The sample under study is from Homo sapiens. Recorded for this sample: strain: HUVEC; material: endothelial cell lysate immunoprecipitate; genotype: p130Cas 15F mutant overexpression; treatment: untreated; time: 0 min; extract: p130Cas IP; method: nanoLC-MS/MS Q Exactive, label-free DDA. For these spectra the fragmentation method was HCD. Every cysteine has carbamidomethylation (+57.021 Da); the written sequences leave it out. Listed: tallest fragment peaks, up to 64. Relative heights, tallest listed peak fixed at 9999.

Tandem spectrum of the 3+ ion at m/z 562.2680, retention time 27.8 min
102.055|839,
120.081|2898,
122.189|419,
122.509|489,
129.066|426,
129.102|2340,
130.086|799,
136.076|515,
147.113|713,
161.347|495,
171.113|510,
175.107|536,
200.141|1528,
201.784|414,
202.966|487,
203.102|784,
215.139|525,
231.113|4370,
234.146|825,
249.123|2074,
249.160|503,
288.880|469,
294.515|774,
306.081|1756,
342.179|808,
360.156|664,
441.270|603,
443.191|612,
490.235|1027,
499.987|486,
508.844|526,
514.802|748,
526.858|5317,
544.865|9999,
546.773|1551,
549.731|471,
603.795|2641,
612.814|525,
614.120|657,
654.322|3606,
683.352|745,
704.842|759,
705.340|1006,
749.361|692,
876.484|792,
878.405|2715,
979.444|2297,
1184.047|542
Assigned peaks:
147.11,y1 +K
234.15,y2 +S
749.36,y6
878.41,y7 +E
979.44,y8 +T
490.24,y8^2
546.77,y9^2 +L
603.80,y10^2 +N
654.32,y11^2 +T
704.84,y12^2 +T
129.10,y1-H2O
130.09,y1-NH3
360.16,b3-H2O
102.06,a1
249.12,a2
120.08,immonium F
705.34,y12^2 M+1
Candidate: EFTTNLTEEEEKSK [very strong]
Mods: none | Formula: C71H113N17O30 | Explained intensity: 42% | Cleavages seen: 9 of 13 | From protein: Myosin-9 (MYH9, P35579) | Residues: 1003-1016 | Neutral mass: 1683.782 Da | Order taken from the database: E1-F2, E9-K12